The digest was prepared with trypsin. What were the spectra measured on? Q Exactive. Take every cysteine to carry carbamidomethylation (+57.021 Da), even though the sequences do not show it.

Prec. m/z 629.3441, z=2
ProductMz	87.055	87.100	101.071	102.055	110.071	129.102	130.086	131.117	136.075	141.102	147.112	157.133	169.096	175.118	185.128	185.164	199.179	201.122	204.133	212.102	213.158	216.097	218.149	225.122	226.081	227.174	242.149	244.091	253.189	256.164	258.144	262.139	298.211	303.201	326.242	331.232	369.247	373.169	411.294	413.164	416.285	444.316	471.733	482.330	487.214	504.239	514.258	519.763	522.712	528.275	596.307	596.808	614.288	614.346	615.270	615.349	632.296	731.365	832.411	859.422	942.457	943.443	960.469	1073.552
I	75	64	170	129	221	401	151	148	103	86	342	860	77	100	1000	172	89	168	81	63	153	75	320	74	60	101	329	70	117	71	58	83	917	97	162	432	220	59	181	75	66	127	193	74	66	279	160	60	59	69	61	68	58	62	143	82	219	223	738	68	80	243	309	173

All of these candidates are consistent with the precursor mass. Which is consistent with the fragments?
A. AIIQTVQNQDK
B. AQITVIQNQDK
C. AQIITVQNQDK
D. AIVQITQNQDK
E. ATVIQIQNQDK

The answer is A. Matches (b and y ions) = 10 for A, 4 for B, 6 for C, 6 for D and 4 for E.

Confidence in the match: 99%
Peak identities:
87.055 → imm N
101.071 → imm Q
129.102 → y(1)-H2O
130.086 → y(1)-NH3
147.112 → y(1)
157.133 → a(2)
185.128 → b(2)
199.179 → II-CO internal
201.122 → TV internal
216.097 → QD-CO internal
227.174 → II internal
242.149 → IQ internal
244.091 → QD internal
262.139 → y(2)
298.211 → b(3)
373.169 → y(3)-NH3
471.733 → y(8)-H2O 2+
487.214 → y(4)-NH3
504.239 → y(4)
528.275 → y(9)-H2O 2+
614.288 → y(5)-H2O
615.270 → y(5)-NH3
632.296 → y(5)
731.365 → y(6)
832.411 → y(7)
942.457 → y(8)-H2O
943.443 → y(8)-NH3
960.469 → y(8)
1073.552 → y(9)